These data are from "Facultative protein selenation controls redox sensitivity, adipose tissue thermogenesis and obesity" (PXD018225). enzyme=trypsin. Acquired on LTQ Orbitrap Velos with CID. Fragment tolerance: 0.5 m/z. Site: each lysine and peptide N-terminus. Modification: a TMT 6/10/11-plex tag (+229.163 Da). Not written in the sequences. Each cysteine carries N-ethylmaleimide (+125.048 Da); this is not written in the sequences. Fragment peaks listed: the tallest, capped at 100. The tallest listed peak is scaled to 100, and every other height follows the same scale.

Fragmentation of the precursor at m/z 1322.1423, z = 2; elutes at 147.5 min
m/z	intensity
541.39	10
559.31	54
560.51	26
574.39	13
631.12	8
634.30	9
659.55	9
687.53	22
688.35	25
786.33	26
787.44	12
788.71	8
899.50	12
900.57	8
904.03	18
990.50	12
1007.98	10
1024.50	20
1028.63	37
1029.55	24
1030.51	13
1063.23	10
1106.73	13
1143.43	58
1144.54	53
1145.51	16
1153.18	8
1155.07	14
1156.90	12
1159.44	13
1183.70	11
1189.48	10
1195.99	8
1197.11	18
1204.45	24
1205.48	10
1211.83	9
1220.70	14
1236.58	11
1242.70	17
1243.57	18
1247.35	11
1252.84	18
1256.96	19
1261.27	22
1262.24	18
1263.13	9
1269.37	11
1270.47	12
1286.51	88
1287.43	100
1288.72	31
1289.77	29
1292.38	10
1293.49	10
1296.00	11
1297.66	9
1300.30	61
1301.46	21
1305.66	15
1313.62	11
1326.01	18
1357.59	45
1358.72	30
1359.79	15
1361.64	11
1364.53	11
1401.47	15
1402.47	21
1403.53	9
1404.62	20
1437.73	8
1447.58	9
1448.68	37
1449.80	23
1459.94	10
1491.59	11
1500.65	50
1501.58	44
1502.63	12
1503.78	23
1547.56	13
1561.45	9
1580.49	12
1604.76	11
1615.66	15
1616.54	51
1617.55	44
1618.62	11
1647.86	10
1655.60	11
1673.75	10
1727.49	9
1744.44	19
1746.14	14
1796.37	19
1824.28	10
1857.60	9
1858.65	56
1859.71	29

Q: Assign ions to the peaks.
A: 541.39 = b3-H2O; 559.31 = b3; 574.39 = y5; 687.53 = b4; 786.33 = b5; 787.44 = b5 isotope; 899.50 = b6; 900.57 = b6 isotope; 1028.63 = b7; 1029.55 = b7 isotope; 1143.43 = b8; 1144.54 = b8 isotope; 1242.70 = b9; 1286.51 = y9; 1357.59 = b10; 1358.72 = b10 isotope; 1401.47 = y10; 1500.65 = y11; 1501.58 = y11 isotope; 1615.66 = y12; 1857.60 = y14

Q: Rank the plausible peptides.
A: TLDQVLEDVDQCCQALSQR, probability 0.99